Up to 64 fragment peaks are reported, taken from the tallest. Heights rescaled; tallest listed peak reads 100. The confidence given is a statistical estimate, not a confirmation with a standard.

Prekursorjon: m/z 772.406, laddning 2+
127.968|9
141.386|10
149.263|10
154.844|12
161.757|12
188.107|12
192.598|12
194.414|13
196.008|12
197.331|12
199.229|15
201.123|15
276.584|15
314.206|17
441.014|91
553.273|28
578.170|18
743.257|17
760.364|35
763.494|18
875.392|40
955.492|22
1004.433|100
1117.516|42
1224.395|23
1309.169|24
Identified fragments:
mz,ion
760.364,y7
875.392,y8 +D
1004.433,y9 +E
1117.516,y10 +L
314.206,b3 +LLS
Sequence: LLSLLEDQANSNAR
Estimated probability: 0.90
Modifications: none
Calculated mass: 1542.8002 Da
Explained intensity: 37%
Bond coverage: 5 of 13
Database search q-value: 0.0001
Residues whose order the peaks leave open: L1-S3, Q8-R14

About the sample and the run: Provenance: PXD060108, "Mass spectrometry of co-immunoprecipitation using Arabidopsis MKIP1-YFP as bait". The sample originates from Arabidopsis thaliana. Sample details: strain: Col-0; extract: anti-YFP co-immunoprecipitate. The proteins were cleaved with trypsin. Tandem mass spectra were obtained on Q Exactive. Multiply charged fragments may be listed at their singly charged m/z, since the data were charge-deconvoluted.